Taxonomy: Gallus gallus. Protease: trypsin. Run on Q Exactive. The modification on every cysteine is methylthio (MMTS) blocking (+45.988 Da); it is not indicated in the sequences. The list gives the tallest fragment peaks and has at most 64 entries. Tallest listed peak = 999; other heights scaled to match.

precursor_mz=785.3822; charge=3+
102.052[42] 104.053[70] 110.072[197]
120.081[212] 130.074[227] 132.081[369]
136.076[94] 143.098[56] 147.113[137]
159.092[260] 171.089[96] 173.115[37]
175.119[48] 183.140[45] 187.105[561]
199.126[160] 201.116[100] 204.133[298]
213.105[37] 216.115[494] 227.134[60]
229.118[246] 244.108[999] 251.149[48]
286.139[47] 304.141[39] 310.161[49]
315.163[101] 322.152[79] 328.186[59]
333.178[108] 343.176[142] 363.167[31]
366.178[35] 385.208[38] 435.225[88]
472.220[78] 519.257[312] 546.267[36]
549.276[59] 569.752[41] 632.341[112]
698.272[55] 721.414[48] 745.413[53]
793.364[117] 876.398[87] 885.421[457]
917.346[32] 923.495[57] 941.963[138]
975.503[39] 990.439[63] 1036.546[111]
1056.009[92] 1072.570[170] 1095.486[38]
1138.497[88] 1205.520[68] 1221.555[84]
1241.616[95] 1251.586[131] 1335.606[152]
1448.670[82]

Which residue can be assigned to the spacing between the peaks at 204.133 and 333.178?
The separation is 129.045, consistent with glutamate (E) at residue mass 129.043.

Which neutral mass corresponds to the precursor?
Subtract 1.00728 from the m/z and multiply the result by 3: 2353.125 Da.

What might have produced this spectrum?
GWVEIPSHLNCPTELIWEGK, 0.99

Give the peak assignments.
110.072: H immonium; 147.113: y(1); 159.092: W immonium; 187.105: y(2)-17; 204.133: y(2); 216.115: a(2); 229.118: int VE; 244.108: b(2); 251.149: int HL; 304.141: int PSH-18; 315.163: y(3)-18; 322.152: int PSH; 333.178: y(3); 343.176: b(3); 472.220: b(4); 519.257: y(4); 549.276: int PSHLN; 632.341: y(5); 698.272: int PSHLNC; 885.421: y(15)(2+); 941.963: y(16)(2+); 975.503: y(8); 1056.009: y(18)(2+); 1072.570: y(9); 1221.555: y(10); 1335.606: y(11)

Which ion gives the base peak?
Identity of m/z 244.108: b(2) - the first 2 residues (GW), charge 1+.